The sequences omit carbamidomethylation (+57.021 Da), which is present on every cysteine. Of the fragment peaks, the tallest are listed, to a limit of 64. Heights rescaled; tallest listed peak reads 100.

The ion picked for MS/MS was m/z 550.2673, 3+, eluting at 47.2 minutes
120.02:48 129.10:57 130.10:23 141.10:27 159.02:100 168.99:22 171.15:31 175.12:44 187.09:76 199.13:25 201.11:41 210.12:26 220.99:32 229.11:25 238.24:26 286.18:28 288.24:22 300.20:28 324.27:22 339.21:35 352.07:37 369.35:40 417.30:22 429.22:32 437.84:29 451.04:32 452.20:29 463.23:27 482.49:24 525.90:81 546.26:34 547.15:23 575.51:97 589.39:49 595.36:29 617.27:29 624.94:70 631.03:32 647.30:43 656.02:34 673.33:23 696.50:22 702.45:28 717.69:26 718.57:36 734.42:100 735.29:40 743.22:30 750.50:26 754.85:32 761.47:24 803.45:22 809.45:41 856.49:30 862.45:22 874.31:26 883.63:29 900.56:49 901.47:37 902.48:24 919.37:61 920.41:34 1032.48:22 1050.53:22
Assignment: QEEEMKAKEEELR
Est. probability: 0.90
Modifications: none | Calculated mass: 1647.7774 Da | Mass error: +1.6 ppm | Bonds covered: 8 of 12 | Protein: Putative uncharacterized protein MYH16 (MYH16, Q9H6N6) | Taxon: Homo sapiens | Neutral mass: 1647.780 Da
Ions assigned: y1 = 175.12, b5 = 647.30, y4 = 546.26, b10++ = 617.27, y7++ = 437.84, y7 = 874.31, y2 = 288.24, y6 = 803.45, y11++ = 696.50, y3 = 417.30, b5++ = 324.27

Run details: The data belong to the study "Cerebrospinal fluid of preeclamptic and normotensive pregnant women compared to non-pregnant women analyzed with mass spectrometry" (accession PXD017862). This one is from Homo sapiens. Digestion: trypsin. Run on Orbitrap Fusion Lumos. The fragment scans are low resolution (about ±0.5 m/z).